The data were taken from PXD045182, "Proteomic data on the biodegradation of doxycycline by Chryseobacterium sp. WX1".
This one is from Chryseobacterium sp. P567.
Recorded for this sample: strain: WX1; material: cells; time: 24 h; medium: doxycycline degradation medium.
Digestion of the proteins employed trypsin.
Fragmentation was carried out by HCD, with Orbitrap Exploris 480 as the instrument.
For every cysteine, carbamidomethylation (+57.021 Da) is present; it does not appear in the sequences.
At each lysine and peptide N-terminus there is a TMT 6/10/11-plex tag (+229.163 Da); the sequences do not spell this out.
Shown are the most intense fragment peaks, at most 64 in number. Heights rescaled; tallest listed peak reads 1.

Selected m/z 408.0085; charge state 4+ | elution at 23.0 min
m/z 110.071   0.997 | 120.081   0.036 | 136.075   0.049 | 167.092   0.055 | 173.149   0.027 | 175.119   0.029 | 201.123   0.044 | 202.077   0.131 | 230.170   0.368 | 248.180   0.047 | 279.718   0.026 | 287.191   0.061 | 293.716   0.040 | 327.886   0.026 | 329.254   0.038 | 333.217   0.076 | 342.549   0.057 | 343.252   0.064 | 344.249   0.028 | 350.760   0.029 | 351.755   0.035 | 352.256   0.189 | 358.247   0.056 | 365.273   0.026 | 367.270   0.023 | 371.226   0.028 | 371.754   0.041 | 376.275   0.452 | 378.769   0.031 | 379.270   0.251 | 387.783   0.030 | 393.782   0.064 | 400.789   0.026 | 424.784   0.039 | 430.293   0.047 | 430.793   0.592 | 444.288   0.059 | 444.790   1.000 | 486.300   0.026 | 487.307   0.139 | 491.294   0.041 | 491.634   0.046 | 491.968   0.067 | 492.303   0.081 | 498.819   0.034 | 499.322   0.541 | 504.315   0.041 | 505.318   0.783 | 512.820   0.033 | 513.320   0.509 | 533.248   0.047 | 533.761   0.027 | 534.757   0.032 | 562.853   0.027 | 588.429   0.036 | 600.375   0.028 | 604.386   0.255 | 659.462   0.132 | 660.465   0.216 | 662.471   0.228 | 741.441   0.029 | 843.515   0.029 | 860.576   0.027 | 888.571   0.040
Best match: IKGMHVEK [0.99]
Molecular formula: C65[13C]12H132N15[15N]3O17S
Monoisotopic mass: 1628.0052 Da
Bond coverage: 7 of 7
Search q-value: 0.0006
Precursor neutral mass: 1628.005 Da
Explained peaks:
110.071,Imm-H
230.170,tag ion
342.549,b5^3
343.252,b1
350.760,b2^2
371.226,y4^2
376.275,y1
379.270,b3^2
444.790,b4^2
487.307,y2-H2O
504.315,b5-H2O^2
505.318,y2
513.320,b5^2
562.853,b6^2
604.386,y3
741.441,y4
860.576,a4
888.571,b4